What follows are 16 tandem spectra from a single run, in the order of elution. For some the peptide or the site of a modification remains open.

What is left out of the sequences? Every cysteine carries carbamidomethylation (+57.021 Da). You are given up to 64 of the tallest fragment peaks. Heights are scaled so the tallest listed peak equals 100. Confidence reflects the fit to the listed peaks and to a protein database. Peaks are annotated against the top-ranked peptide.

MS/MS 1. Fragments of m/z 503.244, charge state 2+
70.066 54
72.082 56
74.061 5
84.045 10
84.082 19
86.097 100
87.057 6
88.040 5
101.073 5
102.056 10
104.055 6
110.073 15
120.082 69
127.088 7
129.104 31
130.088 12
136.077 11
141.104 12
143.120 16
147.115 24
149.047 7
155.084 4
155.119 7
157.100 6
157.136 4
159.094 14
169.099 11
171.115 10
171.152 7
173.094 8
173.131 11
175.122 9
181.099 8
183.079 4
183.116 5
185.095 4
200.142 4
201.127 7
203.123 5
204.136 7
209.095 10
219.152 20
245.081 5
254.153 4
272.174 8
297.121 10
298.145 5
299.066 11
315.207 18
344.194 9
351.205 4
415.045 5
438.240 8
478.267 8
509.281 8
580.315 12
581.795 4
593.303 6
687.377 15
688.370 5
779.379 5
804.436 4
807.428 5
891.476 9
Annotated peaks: 147.115 y_1, 315.207 y_3, 478.267 y_4, 593.303 y_5, 779.379 y_6, 129.104 y_1-H2O, 130.088 y_1-NH3, 200.142 y_2-H2O, 201.127 y_2-NH3, 209.095 b_2-H2O, 102.056 a_1, 70.066 P immonium, 84.045 E-H2O immonium, 84.082 K-NH3 immonium, 88.040 D immonium, 136.077 Y immonium, 159.094 W immonium
Best match: EPWDYPAK (confidence 0.95)

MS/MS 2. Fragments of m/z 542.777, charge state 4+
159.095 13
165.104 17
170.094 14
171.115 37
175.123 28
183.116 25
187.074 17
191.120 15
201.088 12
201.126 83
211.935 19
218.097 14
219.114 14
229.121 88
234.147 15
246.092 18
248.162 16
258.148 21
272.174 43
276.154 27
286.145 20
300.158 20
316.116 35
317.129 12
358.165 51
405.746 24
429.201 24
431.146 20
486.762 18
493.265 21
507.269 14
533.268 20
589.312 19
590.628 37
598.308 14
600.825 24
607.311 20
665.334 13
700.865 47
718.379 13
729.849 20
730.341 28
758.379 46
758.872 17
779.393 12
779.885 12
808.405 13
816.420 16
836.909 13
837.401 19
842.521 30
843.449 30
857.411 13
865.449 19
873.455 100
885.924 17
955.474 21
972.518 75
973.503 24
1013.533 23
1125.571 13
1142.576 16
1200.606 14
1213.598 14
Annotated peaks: 175.123 y_1, 300.158 y_7³⁺, 955.474 y_8, 779.393 y_14²⁺, 836.909 y_15²⁺, 590.628 y_16³⁺, 171.115 b_2, 286.145 b_3, 1213.598 b_12, 607.311 b_12²⁺, 665.334 b_19³⁺, 598.308 b_12-H2O²⁺, 258.148 a_3
Best match: GLDLPDGGHLTHGYMSDVKR (confidence 0.80)

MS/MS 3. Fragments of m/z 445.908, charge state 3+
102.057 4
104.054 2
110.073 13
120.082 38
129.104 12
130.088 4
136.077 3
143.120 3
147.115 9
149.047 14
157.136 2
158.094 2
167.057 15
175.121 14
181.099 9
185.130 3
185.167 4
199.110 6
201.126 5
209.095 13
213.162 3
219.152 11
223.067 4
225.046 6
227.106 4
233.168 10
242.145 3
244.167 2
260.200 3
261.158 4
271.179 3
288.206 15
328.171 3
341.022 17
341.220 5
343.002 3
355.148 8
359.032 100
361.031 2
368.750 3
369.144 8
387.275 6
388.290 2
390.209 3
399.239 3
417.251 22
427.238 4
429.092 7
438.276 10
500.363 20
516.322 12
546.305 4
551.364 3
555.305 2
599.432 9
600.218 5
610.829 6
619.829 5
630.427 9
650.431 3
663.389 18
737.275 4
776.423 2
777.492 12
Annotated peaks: 175.121 y_1, 288.206 y_2, 387.275 y_3, 500.363 y_4, 599.432 y_5, 368.750 y_6²⁺, 555.305 y_9²⁺, 619.829 y_10²⁺, 227.106 b_2, 600.218 b_5, 737.275 b_6, 369.144 b_6²⁺, 158.094 y_1-NH3, 271.179 y_2-NH3, 546.305 y_9-H2O²⁺, 610.829 y_10-H2O²⁺, 209.095 b_2-H2O, 199.110 a_2, 102.057 E immonium, 110.073 H immonium
Best match: PEEEDHVLVLR (confidence 0.99)

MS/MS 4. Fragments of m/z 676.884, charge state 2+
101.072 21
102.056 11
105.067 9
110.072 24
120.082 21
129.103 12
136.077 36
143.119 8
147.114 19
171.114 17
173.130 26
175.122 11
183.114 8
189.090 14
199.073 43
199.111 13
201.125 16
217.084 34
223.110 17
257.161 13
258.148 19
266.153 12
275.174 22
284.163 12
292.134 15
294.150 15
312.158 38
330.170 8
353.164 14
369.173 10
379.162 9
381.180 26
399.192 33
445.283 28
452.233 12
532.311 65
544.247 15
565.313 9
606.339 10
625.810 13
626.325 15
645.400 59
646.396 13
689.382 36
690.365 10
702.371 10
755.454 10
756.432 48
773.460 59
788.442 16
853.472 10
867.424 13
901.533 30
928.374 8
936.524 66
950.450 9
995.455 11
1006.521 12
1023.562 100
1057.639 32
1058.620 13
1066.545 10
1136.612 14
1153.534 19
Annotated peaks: 175.122 y_1, 689.382 y_7, 788.442 y_8, 901.533 y_9, 1057.639 y_11, 353.164 b_4, 452.233 b_5, 565.313 b_6, 257.161 y_2-NH3, 110.072 H immonium, 120.082 F immonium
Best match: SAHGVLVPGGFGVR (confidence 0.75)

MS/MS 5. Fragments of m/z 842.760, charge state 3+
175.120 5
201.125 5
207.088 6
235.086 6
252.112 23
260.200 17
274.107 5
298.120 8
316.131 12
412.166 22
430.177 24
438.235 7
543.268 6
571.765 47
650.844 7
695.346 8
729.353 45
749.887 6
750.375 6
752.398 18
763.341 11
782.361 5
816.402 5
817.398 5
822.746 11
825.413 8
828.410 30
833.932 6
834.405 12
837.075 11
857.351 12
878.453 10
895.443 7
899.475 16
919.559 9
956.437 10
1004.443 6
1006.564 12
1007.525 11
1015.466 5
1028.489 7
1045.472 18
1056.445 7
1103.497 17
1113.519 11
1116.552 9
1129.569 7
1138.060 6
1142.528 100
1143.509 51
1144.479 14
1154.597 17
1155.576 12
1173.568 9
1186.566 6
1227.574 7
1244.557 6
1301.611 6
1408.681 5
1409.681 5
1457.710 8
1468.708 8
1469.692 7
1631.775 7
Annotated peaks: 260.200 y_2, 878.453 y_7, 1468.708 y_12, 1631.775 y_13, 816.402 y_13²⁺, 1138.060 y_20²⁺, 252.112 b_2, 782.361 b_8, 895.443 b_9, 1244.557 b_12, 1129.569 y_20-NH3²⁺, 1186.566 y_21-NH3²⁺, 235.086 b_2-NH3, 837.075 prec-NH3³⁺
Best match: HNGTGGK(+43.01)SIYGEKFEDENFILK (confidence 0.35)

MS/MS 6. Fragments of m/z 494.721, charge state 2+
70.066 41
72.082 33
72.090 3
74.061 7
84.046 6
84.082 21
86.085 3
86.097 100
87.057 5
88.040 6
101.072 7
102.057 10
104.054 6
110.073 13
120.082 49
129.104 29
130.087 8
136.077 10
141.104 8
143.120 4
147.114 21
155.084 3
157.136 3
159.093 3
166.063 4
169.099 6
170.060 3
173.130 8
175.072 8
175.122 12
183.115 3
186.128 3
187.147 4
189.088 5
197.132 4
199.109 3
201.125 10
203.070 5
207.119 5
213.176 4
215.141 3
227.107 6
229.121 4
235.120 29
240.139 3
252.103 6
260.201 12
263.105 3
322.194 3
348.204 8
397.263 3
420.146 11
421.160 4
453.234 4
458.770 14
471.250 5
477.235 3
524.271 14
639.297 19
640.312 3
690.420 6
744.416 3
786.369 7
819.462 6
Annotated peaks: 175.122 y_1, 322.194 y_2, 453.234 y_3, 524.271 y_4, 639.297 y_5, 786.369 y_6, 203.070 b_2, 88.040 a_1, 175.072 a_2, 104.054 M immonium, 120.082 F immonium
Best match: DSFDAMFR (confidence 0.80)

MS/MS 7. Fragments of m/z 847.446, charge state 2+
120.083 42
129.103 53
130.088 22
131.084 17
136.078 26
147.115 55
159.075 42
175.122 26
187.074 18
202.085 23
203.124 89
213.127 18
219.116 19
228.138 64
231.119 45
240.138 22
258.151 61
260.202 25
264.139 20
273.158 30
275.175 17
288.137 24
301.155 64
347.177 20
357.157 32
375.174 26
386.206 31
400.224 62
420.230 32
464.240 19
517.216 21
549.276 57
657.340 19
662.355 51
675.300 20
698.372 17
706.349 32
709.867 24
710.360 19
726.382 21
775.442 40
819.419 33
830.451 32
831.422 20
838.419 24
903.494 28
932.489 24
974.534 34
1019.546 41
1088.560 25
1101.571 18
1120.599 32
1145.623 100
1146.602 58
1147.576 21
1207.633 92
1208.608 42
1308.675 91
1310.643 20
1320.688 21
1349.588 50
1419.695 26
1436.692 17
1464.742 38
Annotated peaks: 147.115 y_1, 260.202 y_2, 420.230 y_3, 662.355 y_5, 775.442 y_6, 903.494 y_7, 974.534 y_8, 1088.560 y_9, 1308.675 y_11, 1436.692 y_12, 159.075 b_2, 386.206 b_4, 549.276 b_5, 129.103 y_1-H2O, 130.088 y_1-NH3, 1419.695 y_12-NH3, 709.867 y_12-H2O²⁺, 710.360 y_12-NH3²⁺, 240.138 b_3-H2O, 131.084 a_2, 838.419 prec-H2O²⁺, 136.078 Y immonium
Best match: SAVQYGNAQIIECLK (confidence 0.99)

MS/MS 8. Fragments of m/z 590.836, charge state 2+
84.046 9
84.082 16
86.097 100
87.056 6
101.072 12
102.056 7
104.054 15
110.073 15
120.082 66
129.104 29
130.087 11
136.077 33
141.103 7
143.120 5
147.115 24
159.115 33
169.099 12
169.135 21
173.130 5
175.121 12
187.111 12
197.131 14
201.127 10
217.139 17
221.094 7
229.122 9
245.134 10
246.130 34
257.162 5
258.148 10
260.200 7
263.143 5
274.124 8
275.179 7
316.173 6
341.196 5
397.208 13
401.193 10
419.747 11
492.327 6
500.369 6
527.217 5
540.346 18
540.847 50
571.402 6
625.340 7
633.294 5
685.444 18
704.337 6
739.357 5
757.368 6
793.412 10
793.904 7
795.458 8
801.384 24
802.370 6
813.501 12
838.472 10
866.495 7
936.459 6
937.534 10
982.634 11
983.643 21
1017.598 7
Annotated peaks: 175.121 y_1, 500.369 y_4, 571.402 y_5, 685.444 y_6, 813.501 y_7, 1017.598 y_9, 221.094 b_2, 257.162 y_2-NH3, 84.046 Q-NH3 immonium, 86.097 L/I immonium, 87.056 N immonium, 101.072 Q immonium, 120.082 F immonium, 136.077 Y immonium
Best match: YGFQNALIVR (confidence 0.90)

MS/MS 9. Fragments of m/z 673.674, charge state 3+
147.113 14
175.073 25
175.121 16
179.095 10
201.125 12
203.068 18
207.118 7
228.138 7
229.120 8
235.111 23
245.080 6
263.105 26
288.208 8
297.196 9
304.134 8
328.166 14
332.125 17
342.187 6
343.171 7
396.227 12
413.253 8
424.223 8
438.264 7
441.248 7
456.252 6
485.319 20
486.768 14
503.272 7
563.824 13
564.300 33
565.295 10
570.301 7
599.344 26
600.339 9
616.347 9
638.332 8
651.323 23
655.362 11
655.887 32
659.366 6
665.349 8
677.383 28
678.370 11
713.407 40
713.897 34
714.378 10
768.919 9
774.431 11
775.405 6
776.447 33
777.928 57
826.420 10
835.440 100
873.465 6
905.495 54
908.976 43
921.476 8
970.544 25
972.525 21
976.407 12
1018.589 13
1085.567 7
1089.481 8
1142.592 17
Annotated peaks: 175.121 y_1, 503.272 y_4, 616.347 y_5, 970.544 y_9, 563.824 y_10²⁺, 599.344 y_11²⁺, 655.887 y_12²⁺, 713.407 y_13²⁺, 777.928 y_14²⁺, 835.440 y_15²⁺, 908.976 y_16²⁺, 203.068 b_2, 768.919 y_14-H2O²⁺, 826.420 y_15-H2O²⁺, 332.125 b_3-H2O, 175.073 a_2, 201.125 int. DL-CO, 229.120 int. DL, 235.111 int. SF, 245.080 int. DE, 263.105 int. FD
Best match: DSFDEDLARPSGLLAQER (confidence 0.99)

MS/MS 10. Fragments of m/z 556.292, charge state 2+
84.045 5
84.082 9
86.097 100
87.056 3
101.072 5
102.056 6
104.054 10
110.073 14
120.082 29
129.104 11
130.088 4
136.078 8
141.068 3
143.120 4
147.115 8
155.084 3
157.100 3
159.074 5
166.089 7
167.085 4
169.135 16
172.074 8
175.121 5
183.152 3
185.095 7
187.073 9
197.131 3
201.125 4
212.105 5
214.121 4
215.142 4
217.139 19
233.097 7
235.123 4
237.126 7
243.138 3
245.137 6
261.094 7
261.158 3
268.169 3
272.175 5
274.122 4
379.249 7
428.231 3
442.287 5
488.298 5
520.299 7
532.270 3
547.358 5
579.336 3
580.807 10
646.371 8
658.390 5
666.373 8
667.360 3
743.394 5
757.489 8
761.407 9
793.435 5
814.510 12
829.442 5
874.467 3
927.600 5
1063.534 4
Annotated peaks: 147.115 y_1, 488.298 y_4, 646.371 y_6, 793.435 y_7, 172.074 b_2, 129.104 y_1-H2O, 130.088 y_1-NH3, 84.082 K-NH3 immonium, 86.097 L/I immonium, 87.056 N immonium, 104.054 M immonium, 120.082 F immonium
Best match: GNFFASPMLK (confidence 0.75)

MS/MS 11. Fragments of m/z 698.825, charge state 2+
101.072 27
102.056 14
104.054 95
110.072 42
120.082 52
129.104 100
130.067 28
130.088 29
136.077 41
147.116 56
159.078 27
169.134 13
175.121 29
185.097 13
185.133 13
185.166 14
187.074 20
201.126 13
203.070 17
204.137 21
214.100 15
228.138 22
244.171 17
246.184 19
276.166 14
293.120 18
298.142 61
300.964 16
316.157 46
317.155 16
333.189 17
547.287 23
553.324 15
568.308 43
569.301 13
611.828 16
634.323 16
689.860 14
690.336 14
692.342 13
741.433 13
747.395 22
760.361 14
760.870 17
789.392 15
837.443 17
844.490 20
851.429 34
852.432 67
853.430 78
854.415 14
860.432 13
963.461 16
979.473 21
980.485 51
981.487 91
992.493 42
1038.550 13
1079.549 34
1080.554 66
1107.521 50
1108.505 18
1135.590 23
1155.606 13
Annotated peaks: 147.116 y_1, 246.184 y_2, 547.287 y_4, 747.395 y_6, 992.493 y_9, 1107.521 y_10, 159.078 b_2, 129.104 y_1-H2O, 130.088 y_1-NH3, 860.432 y_7-H2O, 104.054 M immonium
Best match: TGMDGGMSIWDVK (confidence 0.99)

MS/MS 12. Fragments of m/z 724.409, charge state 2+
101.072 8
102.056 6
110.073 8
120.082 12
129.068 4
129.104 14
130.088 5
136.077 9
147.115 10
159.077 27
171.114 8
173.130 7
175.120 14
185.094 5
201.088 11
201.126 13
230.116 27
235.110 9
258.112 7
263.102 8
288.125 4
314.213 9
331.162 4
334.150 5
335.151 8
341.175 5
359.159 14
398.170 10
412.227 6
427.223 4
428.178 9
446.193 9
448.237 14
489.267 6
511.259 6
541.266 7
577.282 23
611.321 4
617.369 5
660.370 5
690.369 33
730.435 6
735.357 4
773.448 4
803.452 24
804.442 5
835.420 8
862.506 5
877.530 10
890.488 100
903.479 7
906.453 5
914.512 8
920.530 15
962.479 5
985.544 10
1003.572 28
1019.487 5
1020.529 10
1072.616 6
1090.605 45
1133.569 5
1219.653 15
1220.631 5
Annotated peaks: 147.115 y_1, 489.267 y_4, 660.370 y_5, 773.448 y_6, 920.530 y_7, 129.104 y_1-H2O, 130.088 y_1-NH3, 903.479 y_7-NH3, 398.170 b_5-NH3, 511.259 b_6-NH3, 120.082 F immonium
Best match: SGVGNIFIK(+43.01)NLDK (confidence 0.40)

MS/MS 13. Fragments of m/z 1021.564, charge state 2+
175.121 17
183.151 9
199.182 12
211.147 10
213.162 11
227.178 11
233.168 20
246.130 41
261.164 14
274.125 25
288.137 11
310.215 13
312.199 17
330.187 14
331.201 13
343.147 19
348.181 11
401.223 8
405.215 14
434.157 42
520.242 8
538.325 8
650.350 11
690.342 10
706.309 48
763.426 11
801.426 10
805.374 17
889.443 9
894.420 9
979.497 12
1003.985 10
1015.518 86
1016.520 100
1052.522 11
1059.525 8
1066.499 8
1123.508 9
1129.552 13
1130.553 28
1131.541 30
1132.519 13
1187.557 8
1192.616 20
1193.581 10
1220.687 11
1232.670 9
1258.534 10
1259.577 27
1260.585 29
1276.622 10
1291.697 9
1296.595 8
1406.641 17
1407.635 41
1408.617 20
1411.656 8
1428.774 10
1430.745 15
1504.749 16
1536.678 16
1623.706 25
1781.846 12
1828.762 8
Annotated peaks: 175.121 y_1, 1052.522 y_9, 310.215 b_3, 538.325 b_5
Best match: VPIVEPEILPDGDHDLKR (confidence 0.40)

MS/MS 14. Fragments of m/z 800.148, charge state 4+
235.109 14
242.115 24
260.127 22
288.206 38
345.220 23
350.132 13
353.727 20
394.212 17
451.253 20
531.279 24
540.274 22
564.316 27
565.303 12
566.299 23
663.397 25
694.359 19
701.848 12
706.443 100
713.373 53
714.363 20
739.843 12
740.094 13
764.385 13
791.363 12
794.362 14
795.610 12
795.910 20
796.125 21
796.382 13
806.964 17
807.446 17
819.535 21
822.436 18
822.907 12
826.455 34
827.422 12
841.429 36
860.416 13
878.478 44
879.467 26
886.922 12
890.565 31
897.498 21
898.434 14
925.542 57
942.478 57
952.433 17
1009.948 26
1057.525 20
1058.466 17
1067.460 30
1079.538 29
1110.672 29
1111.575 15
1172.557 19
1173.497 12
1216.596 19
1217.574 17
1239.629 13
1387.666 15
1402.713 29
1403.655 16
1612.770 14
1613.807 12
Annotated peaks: 288.206 y_2, 694.359 y_5, 841.429 y_6, 942.478 y_7, 1079.538 y_8, 540.274 y_8²⁺, 1216.596 y_9, 701.848 y_10²⁺, 822.436 y_12²⁺, 1217.574 y_18²⁺, 663.397 b_6, 878.478 b_8, 898.434 b_15²⁺
Best match: IEHGIITNWDDMEKIWHHTFYNELR (confidence 0.90)

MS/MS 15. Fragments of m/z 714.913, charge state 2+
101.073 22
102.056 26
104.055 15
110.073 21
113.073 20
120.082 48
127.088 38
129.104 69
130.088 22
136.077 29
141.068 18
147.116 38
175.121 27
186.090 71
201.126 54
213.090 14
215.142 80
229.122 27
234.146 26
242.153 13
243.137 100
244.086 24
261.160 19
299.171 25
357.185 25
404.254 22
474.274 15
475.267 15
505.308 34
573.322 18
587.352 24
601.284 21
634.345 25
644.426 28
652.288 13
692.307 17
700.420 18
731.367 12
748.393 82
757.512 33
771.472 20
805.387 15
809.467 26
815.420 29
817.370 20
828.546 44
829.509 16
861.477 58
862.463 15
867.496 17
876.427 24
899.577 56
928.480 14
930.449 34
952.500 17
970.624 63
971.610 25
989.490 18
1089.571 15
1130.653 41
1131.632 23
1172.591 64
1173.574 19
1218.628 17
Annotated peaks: 175.121 y_1, 644.426 y_6, 757.512 y_7, 828.546 y_8, 899.577 y_9, 970.624 y_10, 1130.653 y_11, 186.090 b_2, 299.171 b_3, 601.284 b_6
Best match: ANLCAAALAAILTR (confidence 0.90)

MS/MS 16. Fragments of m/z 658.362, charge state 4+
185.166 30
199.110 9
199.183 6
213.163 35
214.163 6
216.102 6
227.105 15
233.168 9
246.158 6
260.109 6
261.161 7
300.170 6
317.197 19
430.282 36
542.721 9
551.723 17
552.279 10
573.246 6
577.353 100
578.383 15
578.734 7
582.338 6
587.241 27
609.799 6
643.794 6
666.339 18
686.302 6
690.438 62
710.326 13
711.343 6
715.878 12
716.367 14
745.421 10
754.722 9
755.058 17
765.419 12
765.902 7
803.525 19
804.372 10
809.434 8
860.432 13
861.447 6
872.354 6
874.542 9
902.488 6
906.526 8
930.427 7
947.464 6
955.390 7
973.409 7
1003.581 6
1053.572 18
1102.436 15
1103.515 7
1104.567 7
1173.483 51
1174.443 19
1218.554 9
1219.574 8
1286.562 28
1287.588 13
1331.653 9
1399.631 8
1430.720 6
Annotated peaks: 582.338 y_4, 860.432 y_6, 552.279 y_8²⁺, 609.799 y_9²⁺, 1331.653 y_10, 666.339 y_10²⁺, 1430.720 y_11, 715.878 y_11²⁺, 1104.567 y_18²⁺, 213.163 b_2, 185.166 a_2
Best match: VLLPEYGGTK(+43.01)VVLDDKDYFLFR (confidence 0.35)

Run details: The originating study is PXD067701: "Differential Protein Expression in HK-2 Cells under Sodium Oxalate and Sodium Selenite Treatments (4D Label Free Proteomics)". The sample was taken from Homo sapiens. The enzyme used for digestion was trypsin. Acquired on Q Exactive with HCD.